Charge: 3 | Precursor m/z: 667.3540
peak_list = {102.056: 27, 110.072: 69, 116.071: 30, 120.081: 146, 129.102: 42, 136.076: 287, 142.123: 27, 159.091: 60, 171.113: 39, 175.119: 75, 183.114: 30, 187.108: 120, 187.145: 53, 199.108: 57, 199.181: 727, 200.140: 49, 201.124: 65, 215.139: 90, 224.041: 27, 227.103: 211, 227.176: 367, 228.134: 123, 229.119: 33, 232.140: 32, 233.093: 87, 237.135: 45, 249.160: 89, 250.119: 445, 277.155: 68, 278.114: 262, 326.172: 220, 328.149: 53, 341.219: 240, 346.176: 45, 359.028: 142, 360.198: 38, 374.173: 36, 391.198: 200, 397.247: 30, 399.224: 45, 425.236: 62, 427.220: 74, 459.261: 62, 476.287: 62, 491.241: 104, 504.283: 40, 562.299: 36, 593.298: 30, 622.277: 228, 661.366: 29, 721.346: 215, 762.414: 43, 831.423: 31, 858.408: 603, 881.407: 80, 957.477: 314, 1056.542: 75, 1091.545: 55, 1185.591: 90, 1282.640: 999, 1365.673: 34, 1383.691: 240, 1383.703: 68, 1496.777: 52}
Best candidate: QVILNVAKNGLESM[Oxidation]PEGGK
Conf.: tentative, 45%
Other candidates: none of these [tentative, 55%]
Precursor neutral mass: 1999.040 Da
Identified fragments:
- b2+, 228.134
- b3+, 341.219
- y1-H2O+, 129.102
- y2-NH3+, 187.108
- b14-NH3+, 1496.777
- a2+, 200.140
- E immonium, 102.056

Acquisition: Sample: Bacillus subtilis subsp. subtilis str. 168. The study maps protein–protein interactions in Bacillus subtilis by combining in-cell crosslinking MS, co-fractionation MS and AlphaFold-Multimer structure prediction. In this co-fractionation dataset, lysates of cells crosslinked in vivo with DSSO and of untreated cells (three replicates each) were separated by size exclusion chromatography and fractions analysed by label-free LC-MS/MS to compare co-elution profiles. Conditions of this sample: strain: 168. Digested with trypsin. Instrument used: Q Exactive.